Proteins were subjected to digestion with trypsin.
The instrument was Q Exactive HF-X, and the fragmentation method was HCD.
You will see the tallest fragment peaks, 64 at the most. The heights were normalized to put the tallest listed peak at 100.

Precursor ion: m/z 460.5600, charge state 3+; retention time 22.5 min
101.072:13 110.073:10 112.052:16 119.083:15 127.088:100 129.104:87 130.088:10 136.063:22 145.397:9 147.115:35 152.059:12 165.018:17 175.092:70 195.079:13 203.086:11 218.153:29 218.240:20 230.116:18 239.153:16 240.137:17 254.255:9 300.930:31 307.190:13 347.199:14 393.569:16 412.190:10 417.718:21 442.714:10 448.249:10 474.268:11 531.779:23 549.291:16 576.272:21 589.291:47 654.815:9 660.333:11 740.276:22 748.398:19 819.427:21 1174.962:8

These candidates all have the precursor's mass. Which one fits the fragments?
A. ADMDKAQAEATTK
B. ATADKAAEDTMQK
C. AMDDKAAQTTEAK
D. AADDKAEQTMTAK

C: AMDDKAAQTTEAK. The matched b and y ions number 7 for A, 2 for B, 12 for C and 3 for D.

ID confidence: 99%
Annotation: y1 +K 147.12, y2 +A 218.15, y3 +E 347.20, y4 +T 448.25, y5 +T 549.29, y7 +AQ 748.40, y8 +A 819.43, y9 2+ +K 474.27, y10 2+ +D 531.78, y11 2+ +D 589.29, y12 2+ +M 654.82, b2 +AM 203.09, y1-H2O 129.10, y1-NH3 130.09, y6-NH3 660.33, a2 175.09, Q immonium 101.07